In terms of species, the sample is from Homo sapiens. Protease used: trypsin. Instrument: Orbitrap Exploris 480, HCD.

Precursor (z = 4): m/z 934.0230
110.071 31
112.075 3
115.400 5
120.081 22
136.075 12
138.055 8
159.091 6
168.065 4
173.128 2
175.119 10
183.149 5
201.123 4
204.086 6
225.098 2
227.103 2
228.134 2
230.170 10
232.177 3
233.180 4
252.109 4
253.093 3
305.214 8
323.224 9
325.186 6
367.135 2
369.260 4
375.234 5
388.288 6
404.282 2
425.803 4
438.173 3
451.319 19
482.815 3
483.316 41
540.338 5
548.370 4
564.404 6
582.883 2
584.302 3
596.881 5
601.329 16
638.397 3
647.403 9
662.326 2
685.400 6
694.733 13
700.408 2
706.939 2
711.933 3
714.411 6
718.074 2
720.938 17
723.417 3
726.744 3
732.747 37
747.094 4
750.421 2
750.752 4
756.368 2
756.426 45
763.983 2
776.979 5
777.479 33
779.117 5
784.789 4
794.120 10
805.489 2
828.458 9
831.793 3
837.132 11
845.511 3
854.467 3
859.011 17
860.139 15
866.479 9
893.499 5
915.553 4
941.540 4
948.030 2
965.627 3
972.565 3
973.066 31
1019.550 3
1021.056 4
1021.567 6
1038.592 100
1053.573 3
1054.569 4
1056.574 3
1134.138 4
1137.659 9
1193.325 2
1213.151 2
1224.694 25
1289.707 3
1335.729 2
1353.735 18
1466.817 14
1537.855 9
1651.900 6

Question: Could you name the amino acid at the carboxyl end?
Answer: Arginine [R].

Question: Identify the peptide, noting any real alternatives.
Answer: (tmtpro)-K(tmtpro)LN(deam)NLTFLYLDHNALESVPLNLPESLR, 98%

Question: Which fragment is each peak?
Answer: 110.071 Imm-H; 120.081 Imm-F; 136.075 Imm-Y; 173.128 int. SL-CO; 175.119 y(1); 201.123 int. SL; 225.098 int. DH-CO; 227.103 int. PE; 228.134 int. NL; 252.109 int. HN; 253.093 int. DH; 305.214 intact tag; 325.186 int. PLN; 367.135 int. DHN; 369.260 b(1)²⁺; 375.234 y(3); 425.803 b(2)²⁺; 438.173 int. DHNA; 483.316 b(3)²⁺; 540.338 b(4)²⁺; 584.302 y(5)-NH3; 596.881 b(5)²⁺; 601.329 y(5); 638.397 b(6)-H2O²⁺; 647.403 b(6)²⁺; 694.733 b(12)³⁺; 711.933 b(7)-H2O²⁺; 714.411 y(6); 720.938 b(7)²⁺; 732.747 b(13)³⁺; 756.426 b(14)³⁺; 777.479 b(8)²⁺; 794.120 b(15)³⁺; 828.458 y(7); 837.132 b(16)³⁺; 859.011 b(9)²⁺; 915.553 b(10)²⁺; 941.540 y(8); 965.627 b(3); 973.066 b(11)²⁺; 1021.567 y(9)-NH3; 1038.592 y(9); 1134.138 b(14)²⁺; 1137.659 y(10); 1224.694 y(11); 1289.707 b(17)-H2O²⁺; 1335.729 y(12)-H2O; 1353.735 y(12); 1466.817 y(13); 1537.855 y(14); 1651.900 y(15)

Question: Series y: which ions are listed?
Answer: y1, y3, y5, y6, y7, y8, y9, y10, y11, y12, y13, y14 and y15.

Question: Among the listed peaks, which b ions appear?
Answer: b1, b2, b3, b4, b5, b6, b7, b8, b9, b10, b11, b12, b13, b14, b15 and b16.

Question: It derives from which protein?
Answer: Mimecan (OGN, P20774), residues 211 to 237.

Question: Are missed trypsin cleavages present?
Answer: 1 in total, after K1.